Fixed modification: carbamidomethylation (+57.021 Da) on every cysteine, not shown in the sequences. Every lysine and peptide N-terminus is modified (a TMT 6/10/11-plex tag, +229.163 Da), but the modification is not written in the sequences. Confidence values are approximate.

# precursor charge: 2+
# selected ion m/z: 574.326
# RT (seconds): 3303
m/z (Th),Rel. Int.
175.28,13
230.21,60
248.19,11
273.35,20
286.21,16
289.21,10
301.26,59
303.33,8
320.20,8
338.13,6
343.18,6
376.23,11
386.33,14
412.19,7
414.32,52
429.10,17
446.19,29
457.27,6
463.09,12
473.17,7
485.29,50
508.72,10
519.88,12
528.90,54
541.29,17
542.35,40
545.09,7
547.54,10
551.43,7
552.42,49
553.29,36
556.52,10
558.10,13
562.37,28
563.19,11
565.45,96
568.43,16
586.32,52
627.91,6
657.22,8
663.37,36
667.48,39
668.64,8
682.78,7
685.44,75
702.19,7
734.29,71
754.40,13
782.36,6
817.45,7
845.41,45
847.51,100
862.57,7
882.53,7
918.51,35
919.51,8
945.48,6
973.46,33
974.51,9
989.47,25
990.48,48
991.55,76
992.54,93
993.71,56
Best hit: ALATVCQR
Chance of being right: 0.99
Mods: only the fixed ones
Theoretical neutral mass: 1146.6382 Da
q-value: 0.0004
Order taken from the database: none
Assigned peaks:
* 175.28 = y1
* 273.35 = a1
* 286.21 = y2-NH3
* 301.26 = b1
* 303.33 = y2
* 386.33 = a2
* 414.32 = b2
* 446.19 = y3-NH3
* 457.27 = a3
* 463.09 = y3
* 485.29 = b3
* 562.37 = y4
* 563.19 = y4 iso1
* 565.45 = precursor-H2O^2+
* 568.43 = b4-H2O
* 586.32 = b4
* 663.37 = y5
* 685.44 = b5
* 734.29 = y6
* 817.45 = a6
* 845.41 = b6
* 847.51 = y7
* 945.48 = a7
* 973.46 = b7
* 974.51 = b7 iso1

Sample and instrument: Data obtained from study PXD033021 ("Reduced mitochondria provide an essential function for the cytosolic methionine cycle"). The analysed material came from Paratrimastix pyriformis. The sample: material: cells; tmt channels: differential centrifugation subcellular fractions (LOPIT). Enzymatic digestion was performed using trypsin. These are CID spectra acquired on Orbitrap Fusion. Low-resolution MS/MS; allow 0.5 m/z on fragment masses.